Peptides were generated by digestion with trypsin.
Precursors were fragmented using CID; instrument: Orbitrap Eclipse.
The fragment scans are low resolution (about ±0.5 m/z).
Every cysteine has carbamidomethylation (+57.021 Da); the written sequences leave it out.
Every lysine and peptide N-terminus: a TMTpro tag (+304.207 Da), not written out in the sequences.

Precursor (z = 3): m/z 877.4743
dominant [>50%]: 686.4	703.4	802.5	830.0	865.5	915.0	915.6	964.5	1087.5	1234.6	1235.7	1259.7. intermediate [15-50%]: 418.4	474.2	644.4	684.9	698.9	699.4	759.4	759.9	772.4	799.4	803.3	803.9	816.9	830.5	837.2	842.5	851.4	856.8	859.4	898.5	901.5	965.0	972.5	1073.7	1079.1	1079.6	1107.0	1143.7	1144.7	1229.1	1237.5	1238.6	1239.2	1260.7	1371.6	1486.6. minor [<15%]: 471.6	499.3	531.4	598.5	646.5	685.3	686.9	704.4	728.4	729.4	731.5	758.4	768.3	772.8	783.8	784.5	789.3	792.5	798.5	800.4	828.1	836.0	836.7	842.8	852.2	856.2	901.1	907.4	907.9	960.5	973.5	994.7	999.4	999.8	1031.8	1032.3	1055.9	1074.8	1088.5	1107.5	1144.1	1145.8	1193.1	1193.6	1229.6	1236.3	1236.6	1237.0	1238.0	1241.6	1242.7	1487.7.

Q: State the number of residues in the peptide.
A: 23 residues in total.

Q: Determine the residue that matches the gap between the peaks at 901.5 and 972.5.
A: Observed difference: 71.0. Matching residue: alanine (A). Residue mass: 71.0.

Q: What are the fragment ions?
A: 474.2 y4, 703.4 y7 +GGD, 901.5 y9 +VV, 972.5 y10 +A, 1087.5 y11 +D, 1234.6 y12 +F, 1371.6 y13 +H, 686.4 y13^2, 1486.6 y14 +D, 836.0 y16^2 +LA, 1107.0 y22^2, 418.4 b1 +I, 531.4 b2 +L, 644.4 b3 +L, 731.5 b4 +S, 960.5 b7 +ATG, 1073.7 b8 +L, 1259.7 b10 +AD, 698.9 b11^2 +H, 772.4 b12^2 +F, 830.0 b13^2 +D, 865.5 b14^2 +A, 964.5 b16^2 +VV, 1079.6 b19^2 +GGD, 1143.7 b20^2 +E, 1193.1 b21^2 +V, 1229.1 b22^2 +A, 685.3 y7-H2O, 802.5 y8 or b5, 915.0 y18^2 or b15^2, 704.4 y7 M+1, 973.5 y10 M+1, 1074.8 b8 M+1, 1088.5 y11 M+1, 1260.7 b10 M+1, 1487.7 y14 M+1

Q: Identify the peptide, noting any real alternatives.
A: ILLSATGLADHFDAVVGGDEVAR
Match confidence: very strong

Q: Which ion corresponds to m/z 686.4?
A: The identity of the m/z 686.4 peak is y13^2: the last 13 residues (HFDAVVGGDEVAR), charge 2+.

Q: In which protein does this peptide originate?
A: Phosphoglycolate phosphatase (KY5_0709, A0A291Q2L4), residues 121 to 143.